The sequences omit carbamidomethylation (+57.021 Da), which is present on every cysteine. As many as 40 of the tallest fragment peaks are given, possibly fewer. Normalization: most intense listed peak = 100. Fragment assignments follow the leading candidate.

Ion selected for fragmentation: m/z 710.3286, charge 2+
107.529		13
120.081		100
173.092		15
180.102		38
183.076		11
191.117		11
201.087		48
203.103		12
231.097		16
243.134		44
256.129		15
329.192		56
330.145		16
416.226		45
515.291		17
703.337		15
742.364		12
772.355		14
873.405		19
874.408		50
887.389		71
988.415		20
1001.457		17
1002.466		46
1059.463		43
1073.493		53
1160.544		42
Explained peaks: {"Imm-F": 120.08, "a2": 173.09, "b2-H2O": 183.08, "b2": 201.09, "y3": 329.19, "b3-H2O": 330.15, "y4": 416.23, "y5": 515.29, "y8": 873.41, "y9": 1001.46}
Top candidate: EAFAQDQDVSPGR
Chance of being right: 99%
Mods: none
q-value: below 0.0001
Precursor neutral mass: 1418.643 Da
Residues the ladder does not order: E1-A2, F3-A4, D6-D8, P11-R13

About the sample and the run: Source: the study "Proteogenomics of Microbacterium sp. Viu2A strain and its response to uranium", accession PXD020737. Origin (species): Microbacterium sp. Recorded for this sample: strain: Viu2A. Protein cleavage by trypsin. Recorded on Q Exactive HF.